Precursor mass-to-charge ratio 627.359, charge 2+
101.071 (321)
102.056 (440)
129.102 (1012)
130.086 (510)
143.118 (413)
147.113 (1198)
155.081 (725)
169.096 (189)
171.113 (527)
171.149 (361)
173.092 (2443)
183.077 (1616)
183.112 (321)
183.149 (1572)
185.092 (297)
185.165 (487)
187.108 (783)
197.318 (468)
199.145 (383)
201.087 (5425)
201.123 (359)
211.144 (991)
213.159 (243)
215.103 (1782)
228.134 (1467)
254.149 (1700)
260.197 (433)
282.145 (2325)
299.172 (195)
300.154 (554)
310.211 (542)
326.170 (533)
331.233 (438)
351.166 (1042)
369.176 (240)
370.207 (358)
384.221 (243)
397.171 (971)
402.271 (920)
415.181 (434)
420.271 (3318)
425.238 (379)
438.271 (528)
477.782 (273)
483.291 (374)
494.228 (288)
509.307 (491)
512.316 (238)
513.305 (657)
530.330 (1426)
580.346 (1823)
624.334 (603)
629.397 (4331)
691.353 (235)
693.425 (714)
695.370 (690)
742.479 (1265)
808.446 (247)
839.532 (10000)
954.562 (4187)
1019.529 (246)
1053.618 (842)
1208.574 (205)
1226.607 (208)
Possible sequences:
- EAVDPIVQAAIK: 99%
Chemical formula: C56H96N14O18 | Intensity explained: 81% | Cleavages seen: 10 of 11 | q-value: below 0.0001 | Protein: Dienelactone hydrolase domain-containing protein (SMACR_09624, A0A8S8ZB47) | Species: Sordaria macrospora | Precursor neutral mass: 1252.703 Da
Fragment annotation:
y1	147.11
y2	260.20
y3	331.23
y4	402.27
y5	530.33
y6	629.40
y7	742.48
y8	839.53
y8++	420.27
y9	954.56
y9++	477.78
y10	1053.62
b2	201.09
b3	300.15
b4	415.18
y1-H2O	129.10
y1-NH3	130.09
y5-NH3	513.31
b2-H2O	183.08
b3-H2O	282.15
b4-H2O	397.17
b5-H2O	494.23
a1	102.06
a2	173.09
internal PI-CO	183.15
internal IV-CO	185.17
internal VD-CO	187.11
internal PI	211.14
internal IV	213.16
internal VD	215.10
internal PIV	310.21
internal DPI	326.17
internal QAAI	384.22
internal VDPI	425.24
internal PIVQ	438.27
internal PIVQA	509.31
internal PIVQAA	580.35
imm(Q)	101.07
Probably mixed in: VAGAAISSHM[Oxidation]DIDKVAFTGSTVVGR [z=4] - b2 171.11, b3 228.13, b4 299.17, b5 370.21, b6 483.29

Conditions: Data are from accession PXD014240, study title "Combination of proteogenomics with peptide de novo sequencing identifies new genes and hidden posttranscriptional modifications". Sample from Sordaria macrospora. Proteins were digested with trypsin.